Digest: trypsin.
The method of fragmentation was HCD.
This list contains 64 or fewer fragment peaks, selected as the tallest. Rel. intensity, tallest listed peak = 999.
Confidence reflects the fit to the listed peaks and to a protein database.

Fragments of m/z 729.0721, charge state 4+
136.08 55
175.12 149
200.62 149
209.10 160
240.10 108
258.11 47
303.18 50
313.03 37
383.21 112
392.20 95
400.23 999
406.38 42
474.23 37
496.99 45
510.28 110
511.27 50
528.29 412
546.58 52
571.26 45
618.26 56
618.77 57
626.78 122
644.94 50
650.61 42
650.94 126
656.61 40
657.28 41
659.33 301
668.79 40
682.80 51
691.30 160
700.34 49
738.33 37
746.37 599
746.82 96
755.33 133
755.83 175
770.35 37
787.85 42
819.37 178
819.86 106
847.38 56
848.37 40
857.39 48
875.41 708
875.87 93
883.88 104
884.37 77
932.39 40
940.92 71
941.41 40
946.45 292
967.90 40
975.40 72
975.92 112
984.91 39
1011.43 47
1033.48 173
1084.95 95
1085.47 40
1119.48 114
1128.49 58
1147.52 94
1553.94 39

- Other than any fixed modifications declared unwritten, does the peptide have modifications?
  Yes. Mods: oxidation on M7.

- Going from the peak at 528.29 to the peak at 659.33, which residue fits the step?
  The separation is 131.04, consistent with methionine (M) at residue mass 131.04.

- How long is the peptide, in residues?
  The peptide has 24 residues.

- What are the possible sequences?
  * AHKDTFM[+15.9949]YNQEQQENSAESMQPQR	99%

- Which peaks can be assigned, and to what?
  immonium Y 136.08
y1+ 175.12
y3++ 200.62
b2+ 209.10
int. QE-H2O 240.10
int. QE 258.11
y2+ 303.18
y3-NH3+ 383.21
y3+ 400.23
y4-H2O+ 510.28
y4-NH3+ 511.27
y4+ 528.29
b13+++ 546.58
b10-NH3++ 618.26
b10-NH3++ isotope 618.77
b10++ 626.78
b16+++ 656.61
y5+ 659.33
b11++ 691.30
b6+ 700.34
y6+ 746.37
b12-NH3++ 746.82
b12++ 755.33
b12++ isotope 755.83
b13++ 819.37
b7+ 847.38
y7-H2O+ 857.39
y7+ 875.41
b14++ 883.88
b15-NH3++ 932.39
y8+ 946.45
b16-H2O++ 975.40
b16-NH3++ 975.92
b17-NH3++ 1011.43
y9+ 1033.48
b19-NH3++ 1119.48
y10+ 1147.52

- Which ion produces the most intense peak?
  For m/z 400.23, the assignment is y3+: the last 3 residues (PQR), charge 1+.

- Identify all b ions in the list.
  b2, b6, b7, b10, b11, b12, b13, b14 and b16.